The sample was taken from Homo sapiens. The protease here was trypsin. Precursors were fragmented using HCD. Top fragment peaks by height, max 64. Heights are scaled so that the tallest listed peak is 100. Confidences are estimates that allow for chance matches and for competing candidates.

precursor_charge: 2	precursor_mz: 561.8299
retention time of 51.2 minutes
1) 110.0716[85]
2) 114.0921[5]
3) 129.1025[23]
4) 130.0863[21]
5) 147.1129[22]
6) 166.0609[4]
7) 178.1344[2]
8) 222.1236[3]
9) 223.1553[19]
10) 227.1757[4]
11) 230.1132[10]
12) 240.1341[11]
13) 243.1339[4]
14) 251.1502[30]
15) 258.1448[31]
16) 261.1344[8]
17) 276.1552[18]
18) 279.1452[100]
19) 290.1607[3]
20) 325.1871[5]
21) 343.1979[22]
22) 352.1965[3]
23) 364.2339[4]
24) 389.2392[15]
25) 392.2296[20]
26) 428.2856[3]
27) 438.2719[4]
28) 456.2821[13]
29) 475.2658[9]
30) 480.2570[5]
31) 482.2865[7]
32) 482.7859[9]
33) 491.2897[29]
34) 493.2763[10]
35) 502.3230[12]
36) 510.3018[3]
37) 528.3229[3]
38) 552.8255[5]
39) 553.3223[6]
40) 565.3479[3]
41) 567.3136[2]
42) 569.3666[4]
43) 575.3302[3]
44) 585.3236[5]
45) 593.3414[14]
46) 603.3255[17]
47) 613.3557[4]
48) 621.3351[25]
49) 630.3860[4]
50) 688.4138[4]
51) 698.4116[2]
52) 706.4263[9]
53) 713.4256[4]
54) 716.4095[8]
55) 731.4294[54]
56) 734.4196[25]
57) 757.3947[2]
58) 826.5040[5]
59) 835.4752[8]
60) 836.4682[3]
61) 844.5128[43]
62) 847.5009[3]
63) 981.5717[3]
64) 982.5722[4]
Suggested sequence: [+42.0106]-VHLTQLLEK [high]
Error: +0.7 ppm
Intensity explained: 88%
Bond coverage: 8 of 8
Taxon: Homo sapiens
Precursor neutral mass: 1121.645 Da
Order taken from the database: none
Peak annotations:
1) 110.0716[85] = immonium H
2) 114.0921[5] = a1
3) 129.1025[23] = y1-H2O
4) 130.0863[21] = y1-NH3
5) 147.1129[22] = y1
6) 166.0609[4] = none
7) 178.1344[2] = none
8) 222.1236[3] = none
9) 223.1553[19] = none
10) 227.1757[4] = int LL
11) 230.1132[10] = int TQ
12) 240.1341[11] = none
13) 243.1339[4] = int LE
14) 251.1502[30] = a2
15) 258.1448[31] = y2-H2O
16) 261.1344[8] = b2-H2O
17) 276.1552[18] = y2
18) 279.1452[100] = b2
19) 290.1607[3] = none
20) 325.1871[5] = int LTQ-H2O
21) 343.1979[22] = int LTQ
22) 352.1965[3] = int HLT
23) 364.2339[4] = a3
24) 389.2392[15] = y3
25) 392.2296[20] = b3
26) 428.2856[3] = none
27) 438.2719[4] = none
28) 456.2821[13] = int LTQL
29) 475.2658[9] = b4-H2O
30) 480.2570[5] = int HLTQ
31) 482.2865[7] = y8-H2O^2
32) 482.7859[9] = none
33) 491.2897[29] = y8^2
34) 493.2763[10] = b4
35) 502.3230[12] = y4
36) 510.3018[3] = none
37) 528.3229[3] = none
38) 552.8255[5] = precursor-H2O^2
39) 553.3223[6] = precursor-H2O^2 iso1
40) 565.3479[3] = none
41) 567.3136[2] = none
42) 569.3666[4] = none
43) 575.3302[3] = none
44) 585.3236[5] = none
45) 593.3414[14] = a5
46) 603.3255[17] = b5-H2O
47) 613.3557[4] = y5-NH3
48) 621.3351[25] = b5
49) 630.3860[4] = y5
50) 688.4138[4] = none
51) 698.4116[2] = none
52) 706.4263[9] = a6
53) 713.4256[4] = y6-H2O
54) 716.4095[8] = b6-H2O
55) 731.4294[54] = y6
56) 734.4196[25] = b6
57) 757.3947[2] = none
58) 826.5040[5] = y7-H2O
59) 835.4752[8] = none
60) 836.4682[3] = none
61) 844.5128[43] = y7
62) 847.5009[3] = b7
63) 981.5717[3] = y8
64) 982.5722[4] = y8 iso1